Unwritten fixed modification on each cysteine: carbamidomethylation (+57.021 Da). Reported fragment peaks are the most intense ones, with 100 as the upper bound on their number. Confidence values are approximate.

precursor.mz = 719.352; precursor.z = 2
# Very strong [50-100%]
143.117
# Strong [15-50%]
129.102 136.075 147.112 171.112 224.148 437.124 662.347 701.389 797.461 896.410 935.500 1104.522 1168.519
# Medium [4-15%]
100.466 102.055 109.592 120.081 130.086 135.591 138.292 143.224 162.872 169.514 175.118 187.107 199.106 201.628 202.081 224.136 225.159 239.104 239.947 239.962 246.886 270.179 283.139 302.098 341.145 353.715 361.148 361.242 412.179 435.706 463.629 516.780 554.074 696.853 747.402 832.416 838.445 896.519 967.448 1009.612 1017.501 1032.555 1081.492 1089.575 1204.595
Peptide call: AVVSNASM(+15.99)WDTLK 99%
Modified residues: oxidation on M8; Theoretical neutral mass: 1436.6970 Da; Bonds covered: 8 of 12; Precursor neutral mass: 1436.689 Da
What each peak is: {"a2": 143.117, "b2": 171.112, "y10": 1168.519, "y1-H2O": 129.102, "y7": 896.410, "y10-CH4SO": 1104.522, "y1": 147.112, "y5": 662.347, "y8": 967.448, "y1-NH3": 130.086, "y7-CH4SO": 832.416, "b3": 270.179, "y9-CH4SO": 1017.501, "y3": 361.242, "y9": 1081.492}

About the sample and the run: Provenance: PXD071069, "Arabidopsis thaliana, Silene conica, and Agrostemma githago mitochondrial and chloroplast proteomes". The study asks how loss of mitochondrial tRNA and ribosomal protein genes has reshaped the mitochondrial translation machinery, by comparing proteomes of purified mitochondria, purified chloroplasts and total leaf tissue across flowering plants with different mitochondrial gene content. Two biological replicates were taken per species and sample type. This subset holds the Arabidopsis thaliana purified chloroplast replicates. The sample: organism: Arabidopsis thaliana; strain: Col-0; material: purified chloroplasts from rosette leaves; time: about 9 weeks after sowing; medium: potting mix, short day (10 h light); extract: PreOmics iST lysis, S-trap tryptic digest. For digestion, trypsin was used. Instrument used: Q Exactive HF. Fragmentation used: HCD.